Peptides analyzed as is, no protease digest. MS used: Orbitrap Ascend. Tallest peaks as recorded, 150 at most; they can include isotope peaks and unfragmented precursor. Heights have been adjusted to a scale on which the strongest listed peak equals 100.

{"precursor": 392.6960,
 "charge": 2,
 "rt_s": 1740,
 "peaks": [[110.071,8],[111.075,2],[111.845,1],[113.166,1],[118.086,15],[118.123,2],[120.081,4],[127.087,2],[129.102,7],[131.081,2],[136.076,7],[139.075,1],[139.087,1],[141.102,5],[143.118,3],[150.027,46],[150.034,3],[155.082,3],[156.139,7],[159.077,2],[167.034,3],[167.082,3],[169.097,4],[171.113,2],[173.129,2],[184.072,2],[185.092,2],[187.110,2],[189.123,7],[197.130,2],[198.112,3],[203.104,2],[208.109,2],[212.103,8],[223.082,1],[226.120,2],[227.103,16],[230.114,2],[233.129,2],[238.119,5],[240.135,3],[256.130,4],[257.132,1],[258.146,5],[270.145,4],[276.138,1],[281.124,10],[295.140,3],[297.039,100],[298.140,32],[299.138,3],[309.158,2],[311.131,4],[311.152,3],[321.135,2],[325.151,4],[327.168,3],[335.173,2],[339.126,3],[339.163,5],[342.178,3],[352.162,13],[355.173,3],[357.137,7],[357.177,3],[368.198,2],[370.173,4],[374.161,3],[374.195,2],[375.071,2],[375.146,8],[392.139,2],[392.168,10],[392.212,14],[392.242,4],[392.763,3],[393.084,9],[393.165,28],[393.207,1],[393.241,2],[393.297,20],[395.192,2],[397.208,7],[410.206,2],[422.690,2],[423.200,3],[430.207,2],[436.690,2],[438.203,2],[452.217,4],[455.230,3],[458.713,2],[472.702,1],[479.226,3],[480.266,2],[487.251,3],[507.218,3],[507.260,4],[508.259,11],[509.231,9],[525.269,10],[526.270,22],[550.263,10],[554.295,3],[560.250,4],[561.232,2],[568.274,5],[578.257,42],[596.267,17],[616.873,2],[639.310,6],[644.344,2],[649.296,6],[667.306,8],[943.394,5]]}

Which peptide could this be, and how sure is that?
PEAPGGSAV
Estimated confidence: strong, 95%

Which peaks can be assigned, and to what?
y_1+ 118.086
y_2-H2O+ 171.113
y_2+ 189.123
int(PGG) 212.103
int(APG) 226.120
b_2+ 227.103
y_3-H2O+ 258.146
a_3+ 270.145
b_3+ 298.140
int(PGGS) 299.138
int(PGGSA) 370.173
b_4+ 395.192
b_5+ 452.217
y_6+ 487.251
b_6+ 509.231
a_7+ 568.274
b_7-H2O+ 578.257
b_7+ 596.267
a_8+ 639.310
b_8-H2O+ 649.296
b_8+ 667.306

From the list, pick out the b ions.
b2, b3, b4, b5, b6, b7 and b8.